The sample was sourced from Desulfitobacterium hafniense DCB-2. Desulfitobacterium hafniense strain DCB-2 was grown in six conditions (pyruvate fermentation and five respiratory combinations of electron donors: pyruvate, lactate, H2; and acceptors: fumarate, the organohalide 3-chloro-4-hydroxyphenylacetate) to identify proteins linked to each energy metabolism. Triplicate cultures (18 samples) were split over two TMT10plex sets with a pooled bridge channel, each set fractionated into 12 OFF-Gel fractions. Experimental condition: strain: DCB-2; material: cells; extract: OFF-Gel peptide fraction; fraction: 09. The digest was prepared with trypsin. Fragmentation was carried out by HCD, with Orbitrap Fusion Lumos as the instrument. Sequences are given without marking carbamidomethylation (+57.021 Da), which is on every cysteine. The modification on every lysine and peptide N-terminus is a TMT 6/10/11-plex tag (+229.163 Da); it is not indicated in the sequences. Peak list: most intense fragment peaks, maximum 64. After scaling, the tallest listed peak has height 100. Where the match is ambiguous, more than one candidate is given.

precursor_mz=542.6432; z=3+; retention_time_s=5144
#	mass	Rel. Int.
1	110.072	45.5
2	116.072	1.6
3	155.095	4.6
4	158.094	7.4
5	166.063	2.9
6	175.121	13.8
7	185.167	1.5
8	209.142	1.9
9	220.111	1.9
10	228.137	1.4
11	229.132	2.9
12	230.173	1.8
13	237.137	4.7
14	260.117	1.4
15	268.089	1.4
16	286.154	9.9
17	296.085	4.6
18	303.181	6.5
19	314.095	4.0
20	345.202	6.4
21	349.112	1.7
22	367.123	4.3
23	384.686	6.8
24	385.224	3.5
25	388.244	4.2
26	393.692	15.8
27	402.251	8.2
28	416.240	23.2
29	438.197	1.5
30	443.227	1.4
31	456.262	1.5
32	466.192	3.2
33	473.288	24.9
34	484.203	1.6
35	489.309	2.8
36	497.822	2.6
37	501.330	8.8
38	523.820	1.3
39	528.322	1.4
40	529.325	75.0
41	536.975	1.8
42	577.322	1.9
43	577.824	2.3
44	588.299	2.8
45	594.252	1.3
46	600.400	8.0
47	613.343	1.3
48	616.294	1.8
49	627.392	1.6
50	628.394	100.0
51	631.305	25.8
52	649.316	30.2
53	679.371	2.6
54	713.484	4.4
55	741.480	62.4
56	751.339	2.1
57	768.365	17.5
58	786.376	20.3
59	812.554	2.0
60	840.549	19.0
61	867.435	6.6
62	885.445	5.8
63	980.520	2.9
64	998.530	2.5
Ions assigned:
mz,ion
175.121,y1
303.181,y3
402.251,y4
473.288,y5
786.376,y7
393.692,y7++
885.445,y8
443.227,y8++
998.530,y9
345.202,b1
416.240,b2
529.325,b3
628.394,b4
741.480,b5
840.549,b6
577.322,b8++
158.094,y1-NH3
229.132,y2-NH3
286.154,y3-NH3
385.224,y4-NH3
456.262,y5-NH3
616.294,y6-NH3
388.244,a2
501.330,a3
600.400,a4
713.484,a5
812.554,a6
228.137,int. AVG
314.095,int. H[Oxidation]C
484.203,int. VH[Oxidation]CA
110.072,imm(H)
230.173,cleaved tag
577.824,b8++ isotope
Leading candidate: DALVLVH[Oxidation]CAVGAR
Match probability: 0.75
Other contenders: anything else, 0.25